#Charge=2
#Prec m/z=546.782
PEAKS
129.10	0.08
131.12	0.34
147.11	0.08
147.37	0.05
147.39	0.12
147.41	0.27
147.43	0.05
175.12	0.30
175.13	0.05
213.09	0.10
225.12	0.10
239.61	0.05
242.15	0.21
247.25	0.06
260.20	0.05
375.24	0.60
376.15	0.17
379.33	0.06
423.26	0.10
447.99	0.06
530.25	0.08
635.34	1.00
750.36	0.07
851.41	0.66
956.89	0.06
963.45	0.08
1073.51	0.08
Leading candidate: LQTDPDYLK
Assignment confidence: very strong
Mods: none
Formula: C49H77N11O17
Monoisotopic mass: 1091.5499 Da
Matched intensity: 53%
Bond coverage: 6 of 8
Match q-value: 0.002
Protein match: Uncharacterized protein LOC113498898 isoform X1 (LOC113498898, A0A7E5W2X2)
Residues whose order the peaks leave open: L1-Q2, P5-D6
Fragment assignments: 129.10 [y1-H2O]; 147.11 [y1]; 213.09 [int(DP)]; 225.12 [b2-NH3]; 242.15 [b2]; 260.20 [y2]; 376.15 [int(PDY)]; 423.26 [y3]; 635.34 [y5]; 750.36 [y6]; 851.41 [y7]

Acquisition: Organisms in this study: Spodoptera frugiperda and Trichoplusia ni. Sample conditions: strain: High Five; material: cells; extract: tryptic peptides, high pH reversed-phase prefractionated; method: MaxQuant Andromeda peak list, HCD FTMS. For digestion, trypsin was used. Peaks come from MaxQuant's processed lists, in which most multiply charged fragments are given as 1+.